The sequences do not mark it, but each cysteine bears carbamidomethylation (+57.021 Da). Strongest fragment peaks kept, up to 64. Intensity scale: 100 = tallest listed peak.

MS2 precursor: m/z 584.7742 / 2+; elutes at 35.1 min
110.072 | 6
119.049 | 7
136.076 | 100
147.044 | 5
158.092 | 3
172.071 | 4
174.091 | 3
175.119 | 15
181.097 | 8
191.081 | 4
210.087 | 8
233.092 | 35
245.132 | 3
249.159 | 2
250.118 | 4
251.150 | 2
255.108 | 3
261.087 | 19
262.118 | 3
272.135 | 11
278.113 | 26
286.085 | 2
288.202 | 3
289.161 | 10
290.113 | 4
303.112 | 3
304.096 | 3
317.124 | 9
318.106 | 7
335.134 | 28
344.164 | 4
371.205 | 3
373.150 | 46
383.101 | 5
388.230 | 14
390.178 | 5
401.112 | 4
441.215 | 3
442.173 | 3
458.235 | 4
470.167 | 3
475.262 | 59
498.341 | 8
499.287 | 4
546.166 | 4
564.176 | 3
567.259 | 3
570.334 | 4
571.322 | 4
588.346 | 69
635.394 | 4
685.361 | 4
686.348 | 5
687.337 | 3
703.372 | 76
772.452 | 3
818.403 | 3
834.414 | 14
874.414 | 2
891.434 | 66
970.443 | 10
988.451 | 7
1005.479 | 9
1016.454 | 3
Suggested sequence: YNGMDLSVNR, probability 0.99
PTMs: none; Elemental formula: C48H77N15O17S; Theoretical neutral mass: 1167.5343 Da; Precursor error: -0.4 ppm; Bond coverage: 9 of 9; Protein: Homeobox protein Hox-B5 (HOXB5, P09067); Measured neutral mass: 1167.534 Da
Ion assignments: Y immonium = 136.076, y1-17 = 158.092, internal NG = 172.071, y1 = 175.119, a2 = 250.118, b2-17 = 261.087, y2-17 = 272.135, b2 = 278.113, y2 = 289.161, internal NGM = 303.112, internal GMD = 304.096, b3-18 = 317.124, b3-17 = 318.106, b3 = 335.134, y3-17 = 371.205, y3 = 388.230, y4-17 = 458.235, y4 = 475.262, b5-17 = 564.176, y5-18 = 570.334, y5-17 = 571.322, y5 = 588.346, y6-18 = 685.361, y6-17 = 686.348, y6 = 703.372, y7 = 834.414, y8-17 = 874.414, y8 = 891.434, y9-17 = 988.451, y9 = 1005.479

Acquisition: Material from Homo sapiens was analysed. Fragmentation = HCD.